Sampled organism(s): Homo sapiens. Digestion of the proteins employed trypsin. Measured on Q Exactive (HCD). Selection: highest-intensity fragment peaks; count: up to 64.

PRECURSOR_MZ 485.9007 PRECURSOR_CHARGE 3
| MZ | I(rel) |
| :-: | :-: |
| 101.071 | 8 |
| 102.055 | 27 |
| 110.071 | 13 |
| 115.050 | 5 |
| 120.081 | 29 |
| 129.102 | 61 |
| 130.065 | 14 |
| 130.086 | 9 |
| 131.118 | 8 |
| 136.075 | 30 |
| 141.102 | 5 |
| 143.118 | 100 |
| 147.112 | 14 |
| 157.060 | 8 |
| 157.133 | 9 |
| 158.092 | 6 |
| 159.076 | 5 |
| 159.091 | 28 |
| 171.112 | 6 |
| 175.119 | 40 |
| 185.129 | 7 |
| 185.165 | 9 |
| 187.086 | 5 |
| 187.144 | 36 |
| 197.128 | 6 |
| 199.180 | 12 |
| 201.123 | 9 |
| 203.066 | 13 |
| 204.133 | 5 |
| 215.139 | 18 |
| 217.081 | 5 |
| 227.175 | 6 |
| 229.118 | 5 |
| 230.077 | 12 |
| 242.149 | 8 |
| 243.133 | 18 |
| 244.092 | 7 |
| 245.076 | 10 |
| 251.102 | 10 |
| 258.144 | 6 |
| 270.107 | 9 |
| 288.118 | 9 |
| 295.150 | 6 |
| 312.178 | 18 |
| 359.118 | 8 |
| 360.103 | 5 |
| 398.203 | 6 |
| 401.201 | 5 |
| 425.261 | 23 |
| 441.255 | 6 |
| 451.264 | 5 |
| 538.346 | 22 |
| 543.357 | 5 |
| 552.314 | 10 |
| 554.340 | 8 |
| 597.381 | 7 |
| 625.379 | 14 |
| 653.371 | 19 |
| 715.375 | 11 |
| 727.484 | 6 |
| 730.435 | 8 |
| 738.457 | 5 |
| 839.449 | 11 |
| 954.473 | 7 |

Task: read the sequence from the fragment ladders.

The precursor ion at m/z 485.9007 carries charge 3+, so its neutral mass is 1454.680 Da.

y ions: C-terminus first, starting mass water plus a proton (19.018):
y1 175.119: +156.101 = R
y2 312.178: +137.059 = H
y3 425.261: +113.083 = L/I
y4 538.346: +113.085 = L/I
y5 653.371: +115.025 = D
y6 839.449: +186.078 = W
y7 954.473: +115.024 = D
Difference between MH+ and the last y ion: 501.21 = a gap (residues unknown)

b series read N-terminus first; origin at a proton (1.007):
b1 171.112: +170.105 = L/I with the terminal +57.02
b2 258.144: +87.032 = S

Given the precursor mass, the b ion at 258.144 and the y ion at 954.473 break bonds that are 244.08 apart: a gap, perhaps D + E, or M(+15.99) + P

These steps get as far as (cam)-LS(244.08 Da)DWDLLHR, leaving the gaps open. L stands for leucine or isoleucine, which have the same mass.

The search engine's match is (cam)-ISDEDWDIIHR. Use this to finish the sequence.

244.08 Da is DE, whose residues add up to 244.070.
Total: 1454.679 Da calculated, 1454.680 Da from the precursor.

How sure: good
Explained peaks:
mz,ion
143.118,a1
175.119,y1
159.091,W immonium
102.055,E immonium
425.261,y3
538.346,y4
653.371,y5
312.178,y2
110.071,H immonium
839.449,y6
954.473,y7
258.144,b2
171.112,b1
295.150,y2-NH3
158.092,y1-NH3
360.103,internal DED